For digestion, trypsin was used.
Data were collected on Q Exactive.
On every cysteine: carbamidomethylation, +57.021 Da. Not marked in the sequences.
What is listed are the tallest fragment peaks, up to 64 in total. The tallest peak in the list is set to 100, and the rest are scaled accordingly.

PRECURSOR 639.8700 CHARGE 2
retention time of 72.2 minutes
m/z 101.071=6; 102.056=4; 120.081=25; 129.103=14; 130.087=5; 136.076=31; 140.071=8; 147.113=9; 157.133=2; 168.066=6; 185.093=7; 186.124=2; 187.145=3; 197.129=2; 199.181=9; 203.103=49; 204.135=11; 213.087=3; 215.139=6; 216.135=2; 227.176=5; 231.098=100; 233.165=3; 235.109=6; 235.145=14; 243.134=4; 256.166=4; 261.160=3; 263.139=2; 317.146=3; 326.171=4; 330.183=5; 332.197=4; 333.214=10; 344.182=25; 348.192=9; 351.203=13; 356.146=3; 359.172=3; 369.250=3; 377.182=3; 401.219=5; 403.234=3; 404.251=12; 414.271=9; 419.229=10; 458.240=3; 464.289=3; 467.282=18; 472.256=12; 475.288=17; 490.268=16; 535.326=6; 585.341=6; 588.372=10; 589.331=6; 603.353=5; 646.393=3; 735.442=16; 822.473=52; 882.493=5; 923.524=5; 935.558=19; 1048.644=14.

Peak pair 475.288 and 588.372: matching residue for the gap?
The interval measures 113.084 and matches leucine or isoleucine (L/I), residue mass 113.084.

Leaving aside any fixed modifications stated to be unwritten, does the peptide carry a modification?
None.

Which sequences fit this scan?
#1 TELLSFIAAVSK, confident

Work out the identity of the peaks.
147.113 y1, 333.214 y3, 404.251 y4, 475.288 y5, 588.372 y6, 735.442 y7, 822.473 y8, 935.558 y9, 1048.644 y10, 231.098 b2, 344.182 b3, 129.103 y1-H2O, 130.087 y1-NH3, 216.135 y2-H2O, 213.087 b2-H2O, 326.171 b3-H2O, 203.103 a2, 199.181 int. LL-CO, 215.139 int. EL-CO, 227.176 int. LL, 233.165 int. FI-CO, 235.109 int. SF, 243.134 int. EL, 256.166 int. IAA, 261.160 int. FI, 330.183 int. LSF-H2O, 332.197 int. FIA, 348.192 int. LSF, 403.234 int. FIAA, 419.229 int. SFIA, 102.056 Imm-E, 120.081 Imm-F

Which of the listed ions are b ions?
b2 and b3.

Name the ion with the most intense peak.
For m/z 231.098, the assignment is b2: the first 2 residues (TE), charge 1+.

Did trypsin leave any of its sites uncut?
Missed sites: 0.

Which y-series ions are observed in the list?
y1, y3, y4, y5, y6, y7, y8, y9 and y10.